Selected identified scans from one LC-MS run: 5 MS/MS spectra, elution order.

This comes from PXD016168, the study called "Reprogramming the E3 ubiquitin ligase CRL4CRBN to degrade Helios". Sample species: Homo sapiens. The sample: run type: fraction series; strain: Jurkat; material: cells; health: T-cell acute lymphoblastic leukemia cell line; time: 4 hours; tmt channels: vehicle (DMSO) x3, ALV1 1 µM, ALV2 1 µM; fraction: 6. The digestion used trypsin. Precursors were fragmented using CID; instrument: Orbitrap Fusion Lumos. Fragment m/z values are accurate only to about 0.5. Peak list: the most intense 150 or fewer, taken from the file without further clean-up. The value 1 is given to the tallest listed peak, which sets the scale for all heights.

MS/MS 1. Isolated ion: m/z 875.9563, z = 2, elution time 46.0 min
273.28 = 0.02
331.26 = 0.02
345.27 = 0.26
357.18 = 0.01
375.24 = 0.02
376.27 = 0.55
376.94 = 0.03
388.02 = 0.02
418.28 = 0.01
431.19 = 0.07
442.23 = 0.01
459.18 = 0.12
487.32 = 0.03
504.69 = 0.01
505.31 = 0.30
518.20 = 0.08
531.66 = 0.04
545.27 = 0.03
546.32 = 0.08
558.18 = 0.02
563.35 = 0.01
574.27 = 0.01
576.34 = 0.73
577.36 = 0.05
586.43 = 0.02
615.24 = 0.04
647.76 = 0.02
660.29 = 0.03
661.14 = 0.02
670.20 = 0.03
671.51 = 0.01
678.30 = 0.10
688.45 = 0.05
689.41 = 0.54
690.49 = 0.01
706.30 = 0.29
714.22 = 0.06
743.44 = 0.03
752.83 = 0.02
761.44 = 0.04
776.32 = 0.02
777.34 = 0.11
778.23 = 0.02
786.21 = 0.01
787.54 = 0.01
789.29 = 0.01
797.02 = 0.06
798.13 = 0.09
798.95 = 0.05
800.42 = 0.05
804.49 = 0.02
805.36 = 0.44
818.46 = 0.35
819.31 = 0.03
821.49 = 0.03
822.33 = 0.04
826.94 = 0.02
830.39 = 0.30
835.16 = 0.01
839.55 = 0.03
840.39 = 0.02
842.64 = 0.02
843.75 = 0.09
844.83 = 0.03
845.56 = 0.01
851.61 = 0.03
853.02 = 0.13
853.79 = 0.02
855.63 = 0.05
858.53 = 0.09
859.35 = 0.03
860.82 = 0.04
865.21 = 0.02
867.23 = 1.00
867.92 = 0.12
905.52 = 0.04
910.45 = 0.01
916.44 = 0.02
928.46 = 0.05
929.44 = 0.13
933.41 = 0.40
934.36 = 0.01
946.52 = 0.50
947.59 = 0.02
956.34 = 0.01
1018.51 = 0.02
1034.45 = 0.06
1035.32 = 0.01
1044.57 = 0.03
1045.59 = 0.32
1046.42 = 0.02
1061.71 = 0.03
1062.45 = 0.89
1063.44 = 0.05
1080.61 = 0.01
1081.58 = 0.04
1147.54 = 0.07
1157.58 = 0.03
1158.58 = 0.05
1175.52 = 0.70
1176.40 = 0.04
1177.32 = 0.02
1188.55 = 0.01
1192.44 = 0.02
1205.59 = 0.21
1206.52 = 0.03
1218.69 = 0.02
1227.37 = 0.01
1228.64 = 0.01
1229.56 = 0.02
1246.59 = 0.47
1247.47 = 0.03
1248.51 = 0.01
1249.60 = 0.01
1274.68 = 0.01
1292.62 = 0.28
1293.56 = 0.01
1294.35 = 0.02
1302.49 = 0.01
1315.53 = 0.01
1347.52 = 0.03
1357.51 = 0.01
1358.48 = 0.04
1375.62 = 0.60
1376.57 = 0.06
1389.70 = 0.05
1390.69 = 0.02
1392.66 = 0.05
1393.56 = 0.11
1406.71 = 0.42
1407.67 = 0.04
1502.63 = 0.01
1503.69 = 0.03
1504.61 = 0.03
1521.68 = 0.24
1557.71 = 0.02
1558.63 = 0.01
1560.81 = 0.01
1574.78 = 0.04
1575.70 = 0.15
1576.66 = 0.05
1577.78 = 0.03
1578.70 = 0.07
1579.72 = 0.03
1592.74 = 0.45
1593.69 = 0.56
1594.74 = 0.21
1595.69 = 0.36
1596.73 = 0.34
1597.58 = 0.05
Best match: [TMT6plex]-DNSC[Carbamidomethyl]VQEIAEK[TMT6plex]
How sure: very high, 99%
Close rivals: -
Ion assignments:
b1+ 345.27
y1+ 376.27
a2+ 431.19
b2+ 459.18
y2-H2O+ 487.32
y2+ 505.31
a3+ 518.20
b3+ 546.32
y3+ 576.34
y3+ 13C 577.36
a4+ 678.30
y4+ 689.41
y4+ 13C 690.49
b4+ 706.30
a5+ 777.34
y5-H2O+ 800.42
b5+ 805.36
y5+ 818.46
y5+ 13C 819.31
p-H2O++ 867.23
p-NH3++ 867.92
y6-H2O+ 928.46
y6-NH3+ 929.44
b6+ 933.41
b6+ 13C 934.36
y6+ 946.52
y6+ 13C 947.59
a7+ 1034.45
y7+ 1045.59
y7+ 13C 1046.42
b7+ 1062.45
b7+ 13C 1063.44
a8+ 1147.54
b8-H2O+ 1157.58
b8-NH3+ 1158.58
b8+ 1175.52
b8+ 13C 1176.40
y8+ 1205.59
y8+ 13C 1206.52
b9-NH3+ 1229.56
b9+ 1246.59
b9+ 13C 1247.47
y9+ 1292.62
y9+ 13C 1293.56
b10+ 1375.62
b10+ 13C 1376.57
y10-NH3+ 1389.70
y10-NH3+ 13C 1390.69
y10+ 1406.71
y10+ 13C 1407.67

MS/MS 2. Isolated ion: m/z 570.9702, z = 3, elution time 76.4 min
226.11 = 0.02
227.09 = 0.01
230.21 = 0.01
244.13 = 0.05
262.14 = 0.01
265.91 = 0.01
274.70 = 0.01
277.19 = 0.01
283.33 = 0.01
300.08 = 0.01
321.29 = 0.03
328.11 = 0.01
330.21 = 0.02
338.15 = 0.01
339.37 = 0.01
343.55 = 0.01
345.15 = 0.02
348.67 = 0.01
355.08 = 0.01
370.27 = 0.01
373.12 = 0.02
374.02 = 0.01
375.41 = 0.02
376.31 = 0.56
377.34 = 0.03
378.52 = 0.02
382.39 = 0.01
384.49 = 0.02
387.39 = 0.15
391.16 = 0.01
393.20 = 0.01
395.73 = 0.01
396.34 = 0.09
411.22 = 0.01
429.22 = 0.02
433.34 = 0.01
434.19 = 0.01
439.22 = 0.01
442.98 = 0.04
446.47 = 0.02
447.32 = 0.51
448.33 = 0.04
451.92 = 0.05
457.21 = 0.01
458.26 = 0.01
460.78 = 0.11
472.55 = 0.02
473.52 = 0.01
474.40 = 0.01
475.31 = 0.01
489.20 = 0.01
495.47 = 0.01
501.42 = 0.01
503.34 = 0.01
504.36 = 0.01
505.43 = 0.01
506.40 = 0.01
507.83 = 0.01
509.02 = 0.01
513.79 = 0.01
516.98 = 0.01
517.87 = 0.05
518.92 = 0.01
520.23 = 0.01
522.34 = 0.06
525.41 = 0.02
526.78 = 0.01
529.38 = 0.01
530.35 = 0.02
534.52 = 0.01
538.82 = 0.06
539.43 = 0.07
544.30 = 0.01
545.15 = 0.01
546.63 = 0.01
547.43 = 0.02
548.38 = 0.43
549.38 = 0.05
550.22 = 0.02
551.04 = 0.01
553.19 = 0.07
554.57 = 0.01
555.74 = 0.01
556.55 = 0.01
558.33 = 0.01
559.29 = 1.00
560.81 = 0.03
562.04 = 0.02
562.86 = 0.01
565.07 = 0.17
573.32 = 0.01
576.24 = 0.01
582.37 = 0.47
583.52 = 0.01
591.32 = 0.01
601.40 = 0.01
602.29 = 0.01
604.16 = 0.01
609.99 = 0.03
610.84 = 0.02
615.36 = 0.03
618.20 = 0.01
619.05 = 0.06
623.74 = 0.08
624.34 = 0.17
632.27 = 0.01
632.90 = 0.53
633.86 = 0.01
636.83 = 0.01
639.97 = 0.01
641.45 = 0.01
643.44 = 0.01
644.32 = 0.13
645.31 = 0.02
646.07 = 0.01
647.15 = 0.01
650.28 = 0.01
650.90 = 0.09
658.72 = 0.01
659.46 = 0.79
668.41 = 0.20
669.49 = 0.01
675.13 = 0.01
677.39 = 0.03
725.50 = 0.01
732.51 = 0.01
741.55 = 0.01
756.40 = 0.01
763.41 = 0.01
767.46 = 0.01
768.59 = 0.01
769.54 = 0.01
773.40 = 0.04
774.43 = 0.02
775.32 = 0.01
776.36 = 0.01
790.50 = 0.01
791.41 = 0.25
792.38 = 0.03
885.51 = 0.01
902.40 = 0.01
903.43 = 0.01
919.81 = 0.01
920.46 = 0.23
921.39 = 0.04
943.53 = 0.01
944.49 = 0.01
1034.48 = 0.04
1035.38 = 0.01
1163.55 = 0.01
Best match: [TMT6plex]-DLDAFENETAK[TMT6plex]
How sure: very high, 99%
Close rivals: -
Ion assignments:
y1+ 376.31
y1+ 13C 377.34
b5-H2O++ or y5-H2O++ 387.39
y5++ or b5++ 396.34
y2-H2O+ 429.22
y2+ 447.32
y2+ 13C 448.33
y6++ or b6++ 460.78
b7++ 517.87
y7-H2O++ 525.41
y3-H2O+ 530.35
y3+ 548.38
y3+ 13C 549.38
y8-H2O++ 560.81
p-H2O+++ 565.07
b8++ 582.37
b9-H2O++ 623.74
b9++ 632.90
b4+ 644.32
b4+ 13C 645.31
b10-H2O++ 659.46
b10++ 668.41
y4+ 677.39
y5+ or b5+ 791.41
y6+ or b6+ 920.46
b7+ 1034.48
b7+ 13C 1035.38

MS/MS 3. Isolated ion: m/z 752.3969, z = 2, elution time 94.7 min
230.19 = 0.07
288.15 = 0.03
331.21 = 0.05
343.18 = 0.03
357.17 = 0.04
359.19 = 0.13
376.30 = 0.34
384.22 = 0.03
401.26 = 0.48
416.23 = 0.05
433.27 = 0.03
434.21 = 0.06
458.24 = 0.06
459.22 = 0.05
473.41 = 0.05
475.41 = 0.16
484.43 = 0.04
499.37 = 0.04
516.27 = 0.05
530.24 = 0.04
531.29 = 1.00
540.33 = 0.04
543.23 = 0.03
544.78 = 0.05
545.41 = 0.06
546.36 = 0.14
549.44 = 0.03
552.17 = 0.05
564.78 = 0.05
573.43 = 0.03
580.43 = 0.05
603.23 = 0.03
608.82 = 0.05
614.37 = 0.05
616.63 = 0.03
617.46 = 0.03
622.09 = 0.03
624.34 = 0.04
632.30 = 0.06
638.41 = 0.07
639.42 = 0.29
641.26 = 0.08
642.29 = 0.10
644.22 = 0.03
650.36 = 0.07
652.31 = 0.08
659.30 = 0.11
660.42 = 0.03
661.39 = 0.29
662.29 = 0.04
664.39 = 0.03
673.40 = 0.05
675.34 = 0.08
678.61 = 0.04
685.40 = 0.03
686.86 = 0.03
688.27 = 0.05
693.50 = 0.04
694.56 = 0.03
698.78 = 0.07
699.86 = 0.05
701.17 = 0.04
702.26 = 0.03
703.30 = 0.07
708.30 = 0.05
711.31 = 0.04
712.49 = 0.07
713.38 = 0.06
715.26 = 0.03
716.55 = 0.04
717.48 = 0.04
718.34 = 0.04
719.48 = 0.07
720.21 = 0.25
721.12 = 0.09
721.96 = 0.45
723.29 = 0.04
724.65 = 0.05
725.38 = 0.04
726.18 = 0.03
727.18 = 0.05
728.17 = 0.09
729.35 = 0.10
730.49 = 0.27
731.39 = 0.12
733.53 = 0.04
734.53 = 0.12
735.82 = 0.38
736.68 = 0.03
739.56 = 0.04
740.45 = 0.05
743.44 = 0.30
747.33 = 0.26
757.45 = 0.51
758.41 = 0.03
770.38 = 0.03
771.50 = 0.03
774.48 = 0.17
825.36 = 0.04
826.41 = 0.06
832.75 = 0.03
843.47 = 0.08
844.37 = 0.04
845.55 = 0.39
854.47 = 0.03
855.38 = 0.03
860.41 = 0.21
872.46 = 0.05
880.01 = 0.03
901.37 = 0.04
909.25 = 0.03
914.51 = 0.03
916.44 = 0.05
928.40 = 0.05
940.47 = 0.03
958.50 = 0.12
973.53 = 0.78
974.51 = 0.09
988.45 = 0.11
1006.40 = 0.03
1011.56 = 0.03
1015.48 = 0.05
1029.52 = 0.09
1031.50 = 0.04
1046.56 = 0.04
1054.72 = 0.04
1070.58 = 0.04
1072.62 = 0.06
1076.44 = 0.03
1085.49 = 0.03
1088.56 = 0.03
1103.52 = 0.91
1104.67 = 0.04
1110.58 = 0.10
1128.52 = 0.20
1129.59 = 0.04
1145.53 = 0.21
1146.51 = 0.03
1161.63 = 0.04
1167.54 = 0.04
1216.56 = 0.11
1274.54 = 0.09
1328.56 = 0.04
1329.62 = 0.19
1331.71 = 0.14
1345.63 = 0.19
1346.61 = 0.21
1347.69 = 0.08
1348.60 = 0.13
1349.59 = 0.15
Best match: [TMT6plex]-EGDTDIQDLLR
How sure: very high, 99%
Close rivals: -
Ion assignments:
y2+ 288.15
a1+ 331.21
b1+ 359.19
y3-NH3+ 384.22
y3+ 401.26
b2+ 416.23
y4+ 516.27
b3+ 531.29
b4-H2O+ 614.37
b4+ 632.30
b5-H2O+ 729.35
y6-NH3+ 740.45
p-H2O++ 743.44
b5+ 747.33
y6+ 757.45
y6+ 13C 758.41
y7-H2O+ 854.47
b6+ 860.41
y7+ 872.46
y8+ 973.53
y8+ 13C 974.51
b7+ 988.45
y9-H2O+ 1070.58
b8-H2O+ 1085.49
y9+ 1088.56
b8+ 1103.52
b8+ 13C 1104.67
y10-NH3+ 1128.52
y10-NH3+ 13C 1129.59
y10+ 1145.53
y10+ 13C 1146.51
b9+ 1216.56
b10+ 1329.62

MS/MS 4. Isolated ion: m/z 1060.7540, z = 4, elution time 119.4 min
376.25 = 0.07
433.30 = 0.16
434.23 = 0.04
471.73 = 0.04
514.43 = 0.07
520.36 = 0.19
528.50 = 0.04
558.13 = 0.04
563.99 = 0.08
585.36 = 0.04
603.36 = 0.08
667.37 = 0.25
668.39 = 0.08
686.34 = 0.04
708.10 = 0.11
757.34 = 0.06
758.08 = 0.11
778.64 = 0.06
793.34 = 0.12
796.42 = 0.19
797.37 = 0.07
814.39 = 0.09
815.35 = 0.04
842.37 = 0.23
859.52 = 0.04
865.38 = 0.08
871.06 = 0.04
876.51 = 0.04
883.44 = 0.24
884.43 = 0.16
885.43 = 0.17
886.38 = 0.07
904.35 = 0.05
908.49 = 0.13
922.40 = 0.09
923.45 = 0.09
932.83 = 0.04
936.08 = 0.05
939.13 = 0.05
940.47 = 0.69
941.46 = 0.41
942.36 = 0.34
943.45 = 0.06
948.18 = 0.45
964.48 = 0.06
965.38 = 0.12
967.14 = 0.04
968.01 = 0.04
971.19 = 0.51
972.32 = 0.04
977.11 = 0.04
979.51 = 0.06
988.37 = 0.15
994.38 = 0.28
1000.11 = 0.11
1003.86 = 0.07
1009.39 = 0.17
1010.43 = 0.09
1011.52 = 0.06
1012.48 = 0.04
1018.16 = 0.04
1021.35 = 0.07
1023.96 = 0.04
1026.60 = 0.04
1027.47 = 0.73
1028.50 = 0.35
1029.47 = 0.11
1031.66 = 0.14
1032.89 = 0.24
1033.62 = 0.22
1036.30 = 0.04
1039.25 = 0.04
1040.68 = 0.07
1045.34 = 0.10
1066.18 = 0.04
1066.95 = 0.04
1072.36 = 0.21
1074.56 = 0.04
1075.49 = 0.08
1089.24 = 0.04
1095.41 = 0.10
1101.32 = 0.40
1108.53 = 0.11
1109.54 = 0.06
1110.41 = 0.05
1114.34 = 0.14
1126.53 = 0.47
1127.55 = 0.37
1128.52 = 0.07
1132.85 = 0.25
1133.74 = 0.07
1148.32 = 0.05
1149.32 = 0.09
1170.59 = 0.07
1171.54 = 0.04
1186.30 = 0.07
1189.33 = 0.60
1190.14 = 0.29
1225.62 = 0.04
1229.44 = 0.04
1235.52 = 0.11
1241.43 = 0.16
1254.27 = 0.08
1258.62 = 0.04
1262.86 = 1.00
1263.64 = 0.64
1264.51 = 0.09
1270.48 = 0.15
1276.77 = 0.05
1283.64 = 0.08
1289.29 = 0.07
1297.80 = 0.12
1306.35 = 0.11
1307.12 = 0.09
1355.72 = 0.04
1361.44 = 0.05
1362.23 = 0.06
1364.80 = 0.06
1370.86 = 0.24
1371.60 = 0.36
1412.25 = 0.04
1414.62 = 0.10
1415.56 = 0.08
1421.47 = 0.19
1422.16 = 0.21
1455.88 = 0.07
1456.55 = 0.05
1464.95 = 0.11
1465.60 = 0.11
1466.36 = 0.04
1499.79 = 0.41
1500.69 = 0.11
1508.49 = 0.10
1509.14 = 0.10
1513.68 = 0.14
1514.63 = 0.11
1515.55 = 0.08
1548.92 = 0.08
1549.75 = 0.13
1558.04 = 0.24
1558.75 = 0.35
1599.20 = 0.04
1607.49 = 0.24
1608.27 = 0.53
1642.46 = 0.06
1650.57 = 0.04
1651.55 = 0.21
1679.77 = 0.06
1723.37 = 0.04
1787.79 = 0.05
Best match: [TMT6plex]-EQAQQAGLDDEVPHGQESDLFSETSSVVSGSEM[Oxidation]SGK[TMT6plex]
How sure: very high, 99%
Close rivals: -
Ion assignments:
y1+ 376.25
y2+ 433.30
y2+ 13C 434.23
y3+ 520.36
y4+ 667.37
b4+ 686.34
y5+ 796.42
b5+ 814.39
y6-H2O+ 865.38
y6+ 883.44
y6+ 13C 884.43
b6+ 885.43
b6+ 13C 886.38
y7-H2O+ 922.40
y7+ 940.47
y7+ 13C 941.46
y8+ 1027.47
y8+ 13C 1028.50
b17++ 1031.66
y9-H2O+ 1108.53
y9+ 1126.53
y9+ 13C 1127.55
b19++ 1132.85
b9+ 1170.59
b9+ 13C 1171.54
b20++ 1189.33
y10+ 1225.62
b21++ 1262.86
b22++ 1306.35
b23++ 1370.86
b11+ 1414.62
b11+ 13C 1415.56
b24++ 1421.47
b25++ 1464.95
y13+ 1500.69
b26++ 1508.49
b12+ 1513.68
b12+ 13C 1514.63
b27-H2O++ 1548.92
b27++ 1558.04
b28++ 1607.49

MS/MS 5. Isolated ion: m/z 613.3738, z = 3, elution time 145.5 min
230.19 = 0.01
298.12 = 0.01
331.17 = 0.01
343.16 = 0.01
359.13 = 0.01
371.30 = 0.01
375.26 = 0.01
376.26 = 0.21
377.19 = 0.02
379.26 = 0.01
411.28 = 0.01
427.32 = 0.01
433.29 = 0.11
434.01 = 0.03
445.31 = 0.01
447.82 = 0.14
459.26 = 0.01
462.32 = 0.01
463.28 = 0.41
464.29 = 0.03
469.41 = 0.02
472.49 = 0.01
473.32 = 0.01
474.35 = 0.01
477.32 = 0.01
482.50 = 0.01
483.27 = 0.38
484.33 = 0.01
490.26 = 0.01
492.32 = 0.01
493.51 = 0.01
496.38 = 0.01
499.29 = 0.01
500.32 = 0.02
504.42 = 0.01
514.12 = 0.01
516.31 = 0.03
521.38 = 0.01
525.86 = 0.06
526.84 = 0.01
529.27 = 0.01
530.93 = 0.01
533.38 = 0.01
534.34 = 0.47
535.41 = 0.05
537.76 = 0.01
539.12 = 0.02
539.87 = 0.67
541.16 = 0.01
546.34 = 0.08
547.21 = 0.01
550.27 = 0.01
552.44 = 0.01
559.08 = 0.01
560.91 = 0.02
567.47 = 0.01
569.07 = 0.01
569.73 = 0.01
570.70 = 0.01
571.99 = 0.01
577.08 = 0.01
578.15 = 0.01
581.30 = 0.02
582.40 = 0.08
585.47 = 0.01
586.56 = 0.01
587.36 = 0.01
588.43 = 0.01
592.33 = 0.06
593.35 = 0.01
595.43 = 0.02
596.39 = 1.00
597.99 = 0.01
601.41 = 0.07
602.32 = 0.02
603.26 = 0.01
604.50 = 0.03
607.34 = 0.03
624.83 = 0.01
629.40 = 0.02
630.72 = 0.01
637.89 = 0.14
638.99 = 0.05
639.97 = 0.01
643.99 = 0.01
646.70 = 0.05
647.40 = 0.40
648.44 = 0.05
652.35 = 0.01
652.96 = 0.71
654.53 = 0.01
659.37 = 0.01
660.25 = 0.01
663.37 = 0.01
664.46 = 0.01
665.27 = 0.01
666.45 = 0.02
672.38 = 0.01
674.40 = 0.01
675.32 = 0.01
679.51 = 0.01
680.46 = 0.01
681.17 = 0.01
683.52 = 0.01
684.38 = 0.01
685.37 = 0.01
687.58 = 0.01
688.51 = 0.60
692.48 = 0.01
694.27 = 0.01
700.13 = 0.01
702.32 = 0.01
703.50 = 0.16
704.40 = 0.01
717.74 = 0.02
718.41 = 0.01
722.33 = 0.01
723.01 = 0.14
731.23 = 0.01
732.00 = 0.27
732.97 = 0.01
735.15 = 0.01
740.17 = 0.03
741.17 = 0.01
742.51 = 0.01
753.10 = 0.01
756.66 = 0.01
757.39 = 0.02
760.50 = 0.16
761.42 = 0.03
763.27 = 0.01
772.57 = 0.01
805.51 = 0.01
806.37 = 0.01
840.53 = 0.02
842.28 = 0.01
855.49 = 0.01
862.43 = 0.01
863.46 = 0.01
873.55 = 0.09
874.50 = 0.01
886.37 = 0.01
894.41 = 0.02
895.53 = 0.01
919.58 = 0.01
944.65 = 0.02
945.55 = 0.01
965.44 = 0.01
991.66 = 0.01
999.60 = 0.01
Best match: [TMT6plex]-NGLWGHALLLASK[TMT6plex]
How sure: very high, 99%
Close rivals: -
Ion assignments:
y1+ 376.26
y1+ 13C 377.19
b6++ 447.82
y2+ 463.28
y2+ 13C 464.29
b7++ 483.27
y3-H2O+ 516.31
y3+ 534.34
y3+ 13C 535.41
b8++ 539.87
b9++ 596.39
y4-H2O+ 629.40
y4+ 647.40
y4+ 13C 648.44
b10++ 652.96
b11++ 688.51
b12-H2O++ 723.01
b12++ 732.00
b5+ 757.39
y5+ 760.50
y5+ 13C 761.42
y6+ 873.55
y6+ 13C 874.50
b6+ 894.41
b6+ 13C 895.53
y7+ 944.65
y7+ 13C 945.55